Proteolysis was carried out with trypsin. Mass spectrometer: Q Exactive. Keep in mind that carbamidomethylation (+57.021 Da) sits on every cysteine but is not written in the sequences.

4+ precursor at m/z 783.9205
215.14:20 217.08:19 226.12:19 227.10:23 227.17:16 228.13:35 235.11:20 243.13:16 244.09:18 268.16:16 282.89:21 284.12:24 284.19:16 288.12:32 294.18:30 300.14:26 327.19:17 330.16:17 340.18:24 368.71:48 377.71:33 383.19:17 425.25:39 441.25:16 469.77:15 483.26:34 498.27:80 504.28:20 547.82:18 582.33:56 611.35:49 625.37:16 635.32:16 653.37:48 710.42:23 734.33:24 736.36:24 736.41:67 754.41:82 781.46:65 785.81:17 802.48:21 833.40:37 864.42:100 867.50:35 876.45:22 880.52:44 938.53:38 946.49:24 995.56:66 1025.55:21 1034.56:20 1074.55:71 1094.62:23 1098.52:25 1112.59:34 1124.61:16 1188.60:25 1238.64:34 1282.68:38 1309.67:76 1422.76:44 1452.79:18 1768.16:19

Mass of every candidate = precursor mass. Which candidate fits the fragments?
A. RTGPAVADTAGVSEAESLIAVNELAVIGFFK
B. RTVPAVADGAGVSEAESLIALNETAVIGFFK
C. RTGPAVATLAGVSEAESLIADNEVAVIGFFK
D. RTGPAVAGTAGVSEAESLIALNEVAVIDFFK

C, which is RTGPAVATLAGVSEAESLIADNEVAVIGFFK. b and y ions with a match: 10 for A, 6 for B, 23 for C and 8 for D.

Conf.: very high, 99%
Explained peaks:
y2+	294.18
y3+	441.25
y4+	498.27
y5+	611.35
y6+	710.42
y7+	781.46
y8+	880.52
y11+	1238.64
y12+	1309.67
y13+	1422.76
y16++	876.45
b5+	483.26
b6+	582.33
b7+	653.37
b7++	327.19
b8+	754.41
b8++	377.71
b9+	867.50
b10+	938.53
b10++	469.77
b11+	995.56
b12+	1094.62
b12++	547.82
b8-H2O+	736.41
b8-H2O++	368.71
b9-H2O++	425.25
a7+	625.37
int TL	215.14
int SE	217.08
int GPA	226.12
int LI	227.17
int AGV	228.13
int NE	244.09
int PAV	268.16
int SEA	288.12
int ESL	330.16
Further peaks fit a co-eluting peptide: IVAPELYIAVGISGAIQHLAGMK [z=3] - b3+ 284.19, y10+ 1025.55, y13+ 1282.68, y15+ 1452.79